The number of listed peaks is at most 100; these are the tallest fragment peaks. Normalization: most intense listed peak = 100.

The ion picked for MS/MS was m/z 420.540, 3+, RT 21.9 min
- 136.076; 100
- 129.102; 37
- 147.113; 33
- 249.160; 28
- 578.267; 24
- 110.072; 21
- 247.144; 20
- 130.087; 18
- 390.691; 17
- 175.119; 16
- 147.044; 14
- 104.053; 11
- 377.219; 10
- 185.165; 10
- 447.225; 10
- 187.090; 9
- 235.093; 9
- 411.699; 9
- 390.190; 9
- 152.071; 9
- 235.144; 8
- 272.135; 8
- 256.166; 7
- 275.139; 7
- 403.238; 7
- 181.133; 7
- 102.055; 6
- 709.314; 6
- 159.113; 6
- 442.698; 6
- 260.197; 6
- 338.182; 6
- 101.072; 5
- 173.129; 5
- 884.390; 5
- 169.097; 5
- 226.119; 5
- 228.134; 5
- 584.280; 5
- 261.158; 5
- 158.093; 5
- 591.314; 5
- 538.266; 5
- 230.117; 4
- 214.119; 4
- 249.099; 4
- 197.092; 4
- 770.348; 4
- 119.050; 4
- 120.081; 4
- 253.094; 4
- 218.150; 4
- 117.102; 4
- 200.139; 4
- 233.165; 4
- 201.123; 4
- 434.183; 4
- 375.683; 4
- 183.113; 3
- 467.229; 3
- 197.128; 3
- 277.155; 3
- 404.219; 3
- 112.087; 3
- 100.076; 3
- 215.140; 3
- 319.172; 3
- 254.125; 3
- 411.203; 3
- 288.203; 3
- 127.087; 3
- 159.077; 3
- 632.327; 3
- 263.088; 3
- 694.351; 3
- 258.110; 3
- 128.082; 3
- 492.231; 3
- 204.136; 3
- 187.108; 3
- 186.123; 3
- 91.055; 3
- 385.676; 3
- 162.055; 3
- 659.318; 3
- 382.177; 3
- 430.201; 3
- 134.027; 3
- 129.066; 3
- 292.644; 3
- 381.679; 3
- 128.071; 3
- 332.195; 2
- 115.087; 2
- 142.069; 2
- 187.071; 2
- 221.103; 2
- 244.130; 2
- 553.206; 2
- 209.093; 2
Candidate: YIVNGEHDANK, secure, 99%
Modified residues: none
Elemental formula: C54H82N16O19
Cleavages seen: 8 of 10
Protein: Eukaryotic translation initiation factor 5 (C37C3.2, Q22918)
Location: 74-84
Taxon: Caenorhabditis elegans
Neutral mass: 1258.598 Da
Residues whose order the peaks leave open: Y1-I2, G5-E6
Assigned peaks:
102.055	imm(E)
110.072	imm(H)
129.102	y1-18
130.087	y1-17
136.076	imm(Y)
147.113	y1
244.130	y2-17
249.160	a2
261.158	y2
277.155	b2
292.644	y5^2+
332.195	y3
385.676	y7^2+
430.201	y4-17
434.183	y8-17^2+
442.698	y8^2+
447.225	y4
492.231	y9^2+
584.280	y5
770.348	y7
884.390	y8

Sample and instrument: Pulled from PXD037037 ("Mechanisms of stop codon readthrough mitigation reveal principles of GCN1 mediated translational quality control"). The study's record names Caenorhabditis elegans and Homo sapiens. Proteins were digested with trypsin. How were the spectra acquired? On Q Exactive HF, using HCD.